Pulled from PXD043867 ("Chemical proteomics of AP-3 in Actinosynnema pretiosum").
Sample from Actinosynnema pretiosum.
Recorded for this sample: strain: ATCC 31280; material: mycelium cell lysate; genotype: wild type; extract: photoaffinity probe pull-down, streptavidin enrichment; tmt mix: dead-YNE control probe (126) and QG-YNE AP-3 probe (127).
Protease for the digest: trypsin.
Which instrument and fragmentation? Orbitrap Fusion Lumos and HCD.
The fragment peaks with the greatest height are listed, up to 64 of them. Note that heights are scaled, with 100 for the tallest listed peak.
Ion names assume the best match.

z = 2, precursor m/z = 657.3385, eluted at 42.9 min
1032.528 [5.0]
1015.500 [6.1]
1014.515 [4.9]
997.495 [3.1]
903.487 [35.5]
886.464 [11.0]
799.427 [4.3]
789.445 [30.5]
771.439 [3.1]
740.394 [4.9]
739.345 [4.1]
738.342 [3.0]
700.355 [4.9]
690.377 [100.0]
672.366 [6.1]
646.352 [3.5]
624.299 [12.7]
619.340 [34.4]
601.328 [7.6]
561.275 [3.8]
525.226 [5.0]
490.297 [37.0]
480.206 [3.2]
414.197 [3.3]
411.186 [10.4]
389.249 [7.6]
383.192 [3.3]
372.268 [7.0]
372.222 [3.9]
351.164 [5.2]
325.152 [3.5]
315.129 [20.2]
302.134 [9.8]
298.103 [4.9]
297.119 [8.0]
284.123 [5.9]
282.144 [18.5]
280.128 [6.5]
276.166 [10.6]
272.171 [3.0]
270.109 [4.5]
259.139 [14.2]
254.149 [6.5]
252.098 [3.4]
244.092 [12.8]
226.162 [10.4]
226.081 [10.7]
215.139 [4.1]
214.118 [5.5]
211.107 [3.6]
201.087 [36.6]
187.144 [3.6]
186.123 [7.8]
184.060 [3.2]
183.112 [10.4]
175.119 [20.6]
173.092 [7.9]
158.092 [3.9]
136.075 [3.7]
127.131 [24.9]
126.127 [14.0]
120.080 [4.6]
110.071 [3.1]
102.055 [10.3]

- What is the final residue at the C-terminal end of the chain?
  Arginine, R.

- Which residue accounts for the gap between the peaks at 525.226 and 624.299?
  Gap of 99.073 observed, consistent with residue mass 99.068 for valine (V).

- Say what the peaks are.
  175.119 = y1; 276.166 = y2; 389.249 = y3; 490.297 = y4; 619.340 = y5; 690.377 = y6; 789.445 = y7; 903.487 = y8; 1032.528 = y9; 211.107 = b2; 282.144 = b3; 411.186 = b4; 525.226 = b5; 624.299 = b6; 158.092 = y1-NH3; 259.139 = y2-NH3; 372.222 = y3-NH3; 601.328 = y5-H2O; 672.366 = y6-H2O; 771.439 = y7-H2O; 886.464 = y8-NH3; 1014.515 = y9-H2O; 1015.500 = y9-NH3; 183.112 = a2; 254.149 = a3; 383.192 = a4; 173.092 = int AE-CO; 186.123 = int NV-CO; 187.144 = int TL-CO; 201.087 = int AE; 214.118 = int NV; 215.139 = int TL; 226.081 = int EN-H2O; 244.092 = int EN; 284.123 = int AET-H2O; 297.119 = int AEN-H2O; 302.134 = int AET; 315.129 = int AEN; 414.197 = int VAEN; 102.055 = Imm-E

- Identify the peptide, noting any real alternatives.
  [-17.0265]-QVAENVAETLTR, 99%

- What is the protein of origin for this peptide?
  Single-stranded DNA-binding protein (KCV87_20780, A0AA45L1X6), residues 62 to 73.

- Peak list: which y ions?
  y1, y2, y3, y4, y5, y6, y7, y8 and y9.

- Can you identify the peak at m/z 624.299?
  For m/z 624.299, the assignment is b6: the first 6 residues (QVAENV), charge 1+.